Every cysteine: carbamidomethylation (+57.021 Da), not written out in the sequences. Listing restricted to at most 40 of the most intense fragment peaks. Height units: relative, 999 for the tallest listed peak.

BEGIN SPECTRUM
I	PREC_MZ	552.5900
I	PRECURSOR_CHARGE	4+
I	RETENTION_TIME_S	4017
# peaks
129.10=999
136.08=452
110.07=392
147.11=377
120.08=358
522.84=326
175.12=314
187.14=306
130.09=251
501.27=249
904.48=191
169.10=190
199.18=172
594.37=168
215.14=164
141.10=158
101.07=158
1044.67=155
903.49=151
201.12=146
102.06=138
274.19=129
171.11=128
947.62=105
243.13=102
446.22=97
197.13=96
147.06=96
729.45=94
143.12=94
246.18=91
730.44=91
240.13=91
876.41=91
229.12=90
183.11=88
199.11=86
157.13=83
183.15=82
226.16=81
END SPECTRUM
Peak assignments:
  147.11 y1 +K
  171.11 y3++ +PP
  594.37 y5 +PR
  947.62 y8 +PKK
  1044.67 y9 +P
  522.84 y9++
  229.12 b2 +LD
  129.10 y1-H2O
  130.09 y1-NH3
  226.16 y2-H2O
  201.12 a2
  101.07 imm(Q)
Proposed peptides:
* LDLQKPSVPAIPPKKPRPPK picked at isotope +1 80%
* LDLQ[+0.9840]KPSVPAIPPKKPRPPK 10%
Protein: SH3 domain-containing kinase-binding protein 1 (SH3KBP1, Q96B97)
Location: 388-407
Precursor neutral mass: 2206.331 Da (M+1 peak)

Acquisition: Source organism: Homo sapiens. The study maps proteome changes in primary human peripheral blood mononuclear cells upon inflammatory stimulation and subsequent dexamethasone treatment. This dataset holds the cytoplasmic protein fraction of untreated control cells from three donors, each analysed as four subsamples with two runs each. Recorded for this sample: material: peripheral blood mononuclear cells; treatment: untreated control; extract: cytoplasmic proteins; method: LC-MS/MS, Q Exactive. The digestion used trypsin. The experiment used HCD for fragmentation.